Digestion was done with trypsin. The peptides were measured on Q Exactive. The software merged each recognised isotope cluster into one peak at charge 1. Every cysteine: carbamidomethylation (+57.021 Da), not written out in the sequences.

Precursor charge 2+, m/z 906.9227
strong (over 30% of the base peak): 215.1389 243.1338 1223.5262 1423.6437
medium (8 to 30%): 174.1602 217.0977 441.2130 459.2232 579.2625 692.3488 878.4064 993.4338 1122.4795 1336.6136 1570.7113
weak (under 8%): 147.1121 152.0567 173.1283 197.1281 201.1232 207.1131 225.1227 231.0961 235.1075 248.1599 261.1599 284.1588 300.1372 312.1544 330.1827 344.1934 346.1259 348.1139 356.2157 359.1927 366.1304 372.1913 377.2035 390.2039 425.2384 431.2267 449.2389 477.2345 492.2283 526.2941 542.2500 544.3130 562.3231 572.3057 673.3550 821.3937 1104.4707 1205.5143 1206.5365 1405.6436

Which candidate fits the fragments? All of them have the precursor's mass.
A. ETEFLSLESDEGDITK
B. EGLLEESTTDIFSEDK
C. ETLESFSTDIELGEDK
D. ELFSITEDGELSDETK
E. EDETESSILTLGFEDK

Select D (ELFSITEDGELSDETK).

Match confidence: 0.99
Fragment annotation: 147.1121 [y1] | 173.1283 [int SI-28] | 201.1232 [int SI] | 207.1131 [int FS-28] | 215.1389 [a2] | 217.0977 [int FS-18] | 225.1227 [b2-18] | 231.0961 [int TE] | 235.1075 [int FS] | 243.1338 [b2] | 248.1599 [y2] | 261.1599 [int LF] | 346.1259 [int TED] | 359.1927 [y3-18] | 372.1913 [b3-18] | 377.2035 [y3] | 390.2039 [b3] | 449.2389 [a4] | 459.2232 [b4-18] | 477.2345 [b4] | 492.2283 [y4] | 572.3057 [b5-18] | 579.2625 [y5] | 673.3550 [b6-18] | 692.3488 [y6] | 821.3937 [y7] | 878.4064 [y8] | 993.4338 [y9] | 1104.4707 [y10-18] | 1122.4795 [y10] | 1205.5143 [y11-18] | 1223.5262 [y11] | 1336.6136 [y12] | 1405.6436 [y13-18] | 1423.6437 [y13] | 1570.7113 [y14]